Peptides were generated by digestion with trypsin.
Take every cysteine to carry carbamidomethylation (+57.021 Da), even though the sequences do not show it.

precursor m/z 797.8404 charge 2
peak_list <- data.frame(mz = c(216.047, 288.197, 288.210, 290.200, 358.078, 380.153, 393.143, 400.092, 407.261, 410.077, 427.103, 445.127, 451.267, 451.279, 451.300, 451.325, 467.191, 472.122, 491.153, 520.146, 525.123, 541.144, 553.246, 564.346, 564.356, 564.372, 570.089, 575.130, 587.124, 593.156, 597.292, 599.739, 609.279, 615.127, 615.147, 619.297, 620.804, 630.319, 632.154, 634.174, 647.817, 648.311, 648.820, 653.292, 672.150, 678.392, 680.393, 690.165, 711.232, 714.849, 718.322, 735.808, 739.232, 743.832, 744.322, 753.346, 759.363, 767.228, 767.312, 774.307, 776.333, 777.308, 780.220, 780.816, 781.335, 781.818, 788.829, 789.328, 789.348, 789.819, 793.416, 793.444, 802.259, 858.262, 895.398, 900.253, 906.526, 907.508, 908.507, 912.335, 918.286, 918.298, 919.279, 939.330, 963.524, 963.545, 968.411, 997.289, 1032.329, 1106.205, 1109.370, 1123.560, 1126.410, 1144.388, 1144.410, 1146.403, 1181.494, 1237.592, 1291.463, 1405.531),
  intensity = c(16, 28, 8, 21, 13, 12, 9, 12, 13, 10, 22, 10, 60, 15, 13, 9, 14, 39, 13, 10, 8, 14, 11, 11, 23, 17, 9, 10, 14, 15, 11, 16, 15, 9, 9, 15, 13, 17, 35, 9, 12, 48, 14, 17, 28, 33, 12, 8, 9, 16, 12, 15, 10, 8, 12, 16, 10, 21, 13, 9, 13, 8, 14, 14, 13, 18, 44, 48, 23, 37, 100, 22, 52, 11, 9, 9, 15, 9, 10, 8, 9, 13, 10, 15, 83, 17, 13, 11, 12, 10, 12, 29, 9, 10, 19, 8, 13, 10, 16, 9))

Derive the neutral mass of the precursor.
From (m/z − 1.00728) × 2 we get 1593.666 Da.

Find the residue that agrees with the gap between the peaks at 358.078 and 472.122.
The difference is 114.044, which corresponds to asparagine (N), residue mass 114.043.

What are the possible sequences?
GY(+79.97)GNCGLDNLYLR, highly likely, 95%

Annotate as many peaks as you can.
793.42 (y6); 963.52 (y8); 451.27 (y3); 802.26 (b7); 789.33 (parent-NH3²⁺); 788.83 (parent-H2O²⁺); 472.12 (b4); 632.15 (b5); 678.39 (y5); 1123.56 (y9); 672.15 (b6-NH3); 288.20 (y2); 1144.41 (b10); 619.30 (y10²⁺); 358.08 (b3); 647.82 (y11²⁺); 564.35 (y4); 1237.59 (y10); 575.13 (internal Y(+79.97)GNC); 1126.41 (b10-H2O); 900.25 (b8-NH3); 615.13 (b5-NH3)

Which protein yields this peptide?
Zinc finger protein 195 (ZNF195, O14628), residues 174 to 186.